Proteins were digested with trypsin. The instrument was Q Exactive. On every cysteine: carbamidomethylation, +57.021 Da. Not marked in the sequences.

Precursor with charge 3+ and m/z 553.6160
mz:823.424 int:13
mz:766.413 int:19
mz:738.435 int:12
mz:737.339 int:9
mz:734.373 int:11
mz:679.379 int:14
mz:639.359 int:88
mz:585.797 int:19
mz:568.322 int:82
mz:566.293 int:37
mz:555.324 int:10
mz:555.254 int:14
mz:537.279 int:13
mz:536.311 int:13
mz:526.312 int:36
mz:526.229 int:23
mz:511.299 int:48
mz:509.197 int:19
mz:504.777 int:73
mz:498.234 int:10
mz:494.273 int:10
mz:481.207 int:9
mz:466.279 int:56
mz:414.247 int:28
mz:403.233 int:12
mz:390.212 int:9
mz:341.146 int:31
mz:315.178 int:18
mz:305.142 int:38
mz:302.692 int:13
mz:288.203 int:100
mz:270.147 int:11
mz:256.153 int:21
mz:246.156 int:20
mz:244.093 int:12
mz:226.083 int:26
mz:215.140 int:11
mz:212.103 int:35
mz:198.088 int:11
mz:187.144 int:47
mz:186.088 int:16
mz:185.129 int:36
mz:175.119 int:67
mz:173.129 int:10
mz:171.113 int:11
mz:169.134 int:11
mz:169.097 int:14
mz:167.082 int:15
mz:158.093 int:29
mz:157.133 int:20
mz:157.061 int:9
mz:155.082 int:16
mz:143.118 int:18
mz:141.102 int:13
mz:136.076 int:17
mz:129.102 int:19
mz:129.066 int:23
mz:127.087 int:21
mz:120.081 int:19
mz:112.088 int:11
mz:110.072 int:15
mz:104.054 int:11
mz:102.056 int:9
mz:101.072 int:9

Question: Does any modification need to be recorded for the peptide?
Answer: Yes. To be listed: phosphorylation on S15.

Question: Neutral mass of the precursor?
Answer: Using (m/z − 1.00728) × 3, the mass is 1657.826 Da.

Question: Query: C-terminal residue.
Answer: R, arginine.

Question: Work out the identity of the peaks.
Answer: 175.12 is y1, 246.16 is y2, 305.14 is y5^2+, 737.34 is y7, 185.13 is b2, 823.42 is b9, 158.09 is y1-NH3, 315.18 is y3-H3PO4, 414.25 is y4-H3PO4, 511.30 is y5-H3PO4, 256.15 is y5-H3PO4^2+, 568.32 is y6-H3PO4, 639.36 is y7-H3PO4, 738.44 is y8-H3PO4, 157.13 is a2, 186.09 is int(GGA), 226.08 is int(EGG-H2O), 244.09 is int(EGG), 341.15 is int(PNE), 526.23 is int(PNEGGA), 102.06 is imm E, 112.09 is imm R-NH3

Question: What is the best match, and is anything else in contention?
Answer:
1. LAIPNEGGAVAGPVS(+79.97)AR, probability 99%

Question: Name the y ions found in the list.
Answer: y1, y2, y5 and y7.

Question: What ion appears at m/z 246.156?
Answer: At m/z 246.156 the ion is y2, which denotes the last 2 residues (AR), charge 1+.